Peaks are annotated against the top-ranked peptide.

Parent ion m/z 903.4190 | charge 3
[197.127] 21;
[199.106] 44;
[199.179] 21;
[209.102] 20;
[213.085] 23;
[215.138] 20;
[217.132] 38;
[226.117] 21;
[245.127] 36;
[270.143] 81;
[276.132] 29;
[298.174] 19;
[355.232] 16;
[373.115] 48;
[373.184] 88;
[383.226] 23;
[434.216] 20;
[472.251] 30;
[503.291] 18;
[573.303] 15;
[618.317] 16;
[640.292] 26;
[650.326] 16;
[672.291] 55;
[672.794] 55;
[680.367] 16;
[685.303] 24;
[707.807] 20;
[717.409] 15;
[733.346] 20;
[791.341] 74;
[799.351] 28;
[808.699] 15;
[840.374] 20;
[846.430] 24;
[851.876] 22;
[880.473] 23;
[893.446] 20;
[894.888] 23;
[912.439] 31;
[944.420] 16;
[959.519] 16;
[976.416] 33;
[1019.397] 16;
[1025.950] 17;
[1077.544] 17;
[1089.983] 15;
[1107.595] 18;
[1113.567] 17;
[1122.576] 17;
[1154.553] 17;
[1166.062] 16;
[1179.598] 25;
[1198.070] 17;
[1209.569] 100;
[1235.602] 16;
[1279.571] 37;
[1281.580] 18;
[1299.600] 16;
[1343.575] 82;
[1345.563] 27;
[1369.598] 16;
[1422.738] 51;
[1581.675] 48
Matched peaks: y3 (434.216); y8 (1019.397); y11 (1343.575); y11^2 (672.291); y12^2 (707.807); y15^2 (894.888); y16^2 (976.416); y17^2 (1025.950); y18^2 (1089.983); b4 (383.226); y7-CH4SO (840.374); y11-CH4SO (1279.571); y11-CH4SO^2 (640.292); y16-CH4SO^2 (944.420); a4 (355.232); y11^2 13C (672.794)
Proposed sequence: IATPFQVYSWTAPQVDHAM[+15.9949]DC[+57.0215]VR - good
Explained intensity: 26%; Backbone bonds with an ion: 9 of 22; Measured neutral mass: 2707.235 Da

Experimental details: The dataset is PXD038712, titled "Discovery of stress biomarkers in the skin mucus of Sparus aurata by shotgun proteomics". Sample source (organism): Sparus aurata. The sample: material: skin mucus; treatment: hypoxia. Proteins were subjected to digestion with trypsin. MS/MS acquired on Q Exactive.